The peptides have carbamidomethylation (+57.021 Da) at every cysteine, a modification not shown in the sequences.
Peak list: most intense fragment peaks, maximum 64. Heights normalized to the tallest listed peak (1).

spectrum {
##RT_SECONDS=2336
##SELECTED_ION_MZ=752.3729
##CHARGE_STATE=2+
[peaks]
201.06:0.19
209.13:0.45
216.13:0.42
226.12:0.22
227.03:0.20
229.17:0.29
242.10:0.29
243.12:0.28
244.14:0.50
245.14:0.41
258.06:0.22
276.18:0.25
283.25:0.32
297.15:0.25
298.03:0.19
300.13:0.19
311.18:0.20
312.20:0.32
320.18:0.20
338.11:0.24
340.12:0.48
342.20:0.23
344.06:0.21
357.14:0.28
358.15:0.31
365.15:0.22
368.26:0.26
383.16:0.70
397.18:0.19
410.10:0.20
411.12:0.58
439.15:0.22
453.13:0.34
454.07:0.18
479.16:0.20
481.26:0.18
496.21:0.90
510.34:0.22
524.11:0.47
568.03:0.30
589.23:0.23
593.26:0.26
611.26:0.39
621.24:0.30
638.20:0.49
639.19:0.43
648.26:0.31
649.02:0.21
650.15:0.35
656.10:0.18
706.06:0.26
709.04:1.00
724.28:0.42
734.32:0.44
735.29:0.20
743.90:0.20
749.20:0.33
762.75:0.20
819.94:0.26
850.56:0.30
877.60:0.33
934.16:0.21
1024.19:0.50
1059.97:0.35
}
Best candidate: (pyro)-QLSQDTVVGGM(ox)EIK
Confidence: probable
Not ruled out: nothing close
Molecular formula: C63H106N16O24S | Precursor mass error: +1.7 ppm | Share of listed intensity explained: 11% | Taxon: Bacillus subtilis | Order not shown by the fragments: Q1-S3, Q4-T6, G10-K14
Annotation:
593.26,y5
650.15,y6
749.20,y7
312.20,b3
656.10,b6
242.10,y2-H2O
638.20,b6-H2O

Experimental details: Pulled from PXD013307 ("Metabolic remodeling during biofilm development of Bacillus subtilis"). Sample source (organism): Bacillus subtilis subsp. subtilis NCIB 3610 = ATCC 6051 = DSM 10. Sample conditions: strain: NCIB 3610; material: pellicle biofilm cells; time: 32 h. The sample was digested using trypsin. How were the ions fragmented? By HCD. Fragment tolerance: 0.5 m/z.